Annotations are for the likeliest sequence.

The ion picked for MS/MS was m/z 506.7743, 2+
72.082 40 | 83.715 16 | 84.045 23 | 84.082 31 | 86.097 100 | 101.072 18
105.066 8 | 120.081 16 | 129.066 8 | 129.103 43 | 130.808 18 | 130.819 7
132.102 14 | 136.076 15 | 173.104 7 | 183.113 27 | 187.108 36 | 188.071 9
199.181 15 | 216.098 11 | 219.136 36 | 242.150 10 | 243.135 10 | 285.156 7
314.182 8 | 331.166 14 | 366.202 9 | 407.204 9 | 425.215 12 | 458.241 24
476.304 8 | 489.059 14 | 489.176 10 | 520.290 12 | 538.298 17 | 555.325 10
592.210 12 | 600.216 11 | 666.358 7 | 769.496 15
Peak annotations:
| m/z | ion |
|---|---|
| 132.10 | y1 +L |
| 425.22 | b4 |
| 538.30 | b5 +L |
| 666.36 | b6 +Q |
| 242.15 | y2-H2O |
| 243.14 | y2-NH3 |
| 407.20 | b4-H2O |
| 520.29 | b5-H2O |
| 84.05 | imm. Q-NH3 |
| 86.10 | imm. L/I |
| 101.07 | imm. Q |
Likeliest peptide: HSLSLQSQL - secure
Theoretical neutral mass: 1011.5349 Da; Share of listed intensity explained: 32%; Backbone bonds with an ion: 4 of 8; Source protein: Transmembrane protein 71 (TMEM71, Q6P5X7); Observed mass: 1011.534 Da

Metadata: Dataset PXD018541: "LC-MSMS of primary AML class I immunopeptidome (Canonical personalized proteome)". Sample organism: Homo sapiens. The sample: material: leukemic blasts; clinical group: acute myeloid leukemia; extract: MHC class I peptides. Proteolytic digestion was not part of the sample preparation. Acquisition was done on Q Exactive HF.